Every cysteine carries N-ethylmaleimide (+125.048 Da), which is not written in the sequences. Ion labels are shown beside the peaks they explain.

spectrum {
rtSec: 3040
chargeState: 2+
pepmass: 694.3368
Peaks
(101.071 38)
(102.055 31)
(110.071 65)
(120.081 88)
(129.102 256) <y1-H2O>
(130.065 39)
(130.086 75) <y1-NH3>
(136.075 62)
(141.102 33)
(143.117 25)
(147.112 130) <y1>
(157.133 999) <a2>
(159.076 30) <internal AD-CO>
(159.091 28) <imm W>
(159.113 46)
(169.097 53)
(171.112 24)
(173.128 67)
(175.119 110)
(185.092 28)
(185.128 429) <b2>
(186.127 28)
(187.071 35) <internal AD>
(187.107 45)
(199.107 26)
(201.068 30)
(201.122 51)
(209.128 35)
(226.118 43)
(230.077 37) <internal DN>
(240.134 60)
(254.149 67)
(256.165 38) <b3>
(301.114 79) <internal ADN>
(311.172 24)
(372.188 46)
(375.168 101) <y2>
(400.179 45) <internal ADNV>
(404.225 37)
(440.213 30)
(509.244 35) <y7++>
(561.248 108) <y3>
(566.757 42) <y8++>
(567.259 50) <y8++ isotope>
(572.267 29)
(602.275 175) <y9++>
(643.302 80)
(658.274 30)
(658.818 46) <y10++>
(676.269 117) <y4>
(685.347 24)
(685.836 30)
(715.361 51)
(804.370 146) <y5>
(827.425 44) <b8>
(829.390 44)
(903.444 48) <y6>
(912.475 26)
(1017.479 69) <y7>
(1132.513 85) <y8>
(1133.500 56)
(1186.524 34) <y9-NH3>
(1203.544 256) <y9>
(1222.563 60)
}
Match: AIADNVKDWCK (99%)
Calculated mass: 1386.6602 Da
Mass error: -0.8 ppm
Bonds covered: 10 of 10
Neutral mass: 1386.659 Da

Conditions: Sample from Rattus norvegicus. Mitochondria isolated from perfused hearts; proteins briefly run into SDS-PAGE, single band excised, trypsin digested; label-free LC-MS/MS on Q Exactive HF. Conditions of this sample: material: cardiac mitochondria; treatment: ex vivo ischemia-reperfusion; medium: hyperglycemic Krebs-Henseleit buffer. Peptides were produced with trypsin as the protease. MS used: Q Exactive HF.